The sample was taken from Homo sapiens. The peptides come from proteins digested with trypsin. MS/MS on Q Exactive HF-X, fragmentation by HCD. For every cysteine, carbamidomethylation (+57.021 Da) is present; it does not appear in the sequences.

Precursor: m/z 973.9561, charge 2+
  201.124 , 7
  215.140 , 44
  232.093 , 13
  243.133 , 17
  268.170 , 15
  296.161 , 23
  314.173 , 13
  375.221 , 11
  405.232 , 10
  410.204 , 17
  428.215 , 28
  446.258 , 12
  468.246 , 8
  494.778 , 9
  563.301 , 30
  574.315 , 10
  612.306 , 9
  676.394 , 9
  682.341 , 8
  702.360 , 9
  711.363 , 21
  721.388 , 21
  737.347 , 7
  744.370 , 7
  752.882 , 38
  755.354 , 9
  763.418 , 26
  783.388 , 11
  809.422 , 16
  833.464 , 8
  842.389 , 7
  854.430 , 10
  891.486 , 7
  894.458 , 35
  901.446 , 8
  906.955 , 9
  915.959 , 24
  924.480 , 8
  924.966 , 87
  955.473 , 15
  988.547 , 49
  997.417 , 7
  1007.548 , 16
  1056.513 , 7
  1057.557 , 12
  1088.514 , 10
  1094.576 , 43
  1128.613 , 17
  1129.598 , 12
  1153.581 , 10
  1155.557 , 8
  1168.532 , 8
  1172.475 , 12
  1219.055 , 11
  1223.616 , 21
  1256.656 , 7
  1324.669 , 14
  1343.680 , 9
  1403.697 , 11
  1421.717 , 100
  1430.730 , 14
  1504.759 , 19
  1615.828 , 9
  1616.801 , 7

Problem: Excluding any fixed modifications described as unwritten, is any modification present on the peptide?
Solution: Yes, the peptide carries phosphorylation on T5 and a heavy SILAC label on R18.

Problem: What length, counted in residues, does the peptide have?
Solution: Residue count: 18.

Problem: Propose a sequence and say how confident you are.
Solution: SGSLT[Phospho]PTESIMSLGTHSR[Label:13C(6)] (99%)

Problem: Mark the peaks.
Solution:
y13	1421.717
precursor-H3PO4^2	924.966
y10	1094.576
y14-H3PO4^2	752.882
y8	894.458
y5	563.301
b5-H3PO4	428.215
y7	763.418
y11	1223.616
y13^2	711.363
y14-H3PO4	1504.759
y9	1007.548
y15-H3PO4^2	809.422
b10-H3PO4	955.473
y2	268.170
y12	1324.669
b3	232.093
y13-H2O	1403.697
y3	405.232
b8-H3PO4	755.354
y13-H2O^2	702.360
y11^2	612.306
internal-SL	201.124
b9-H3PO4	842.389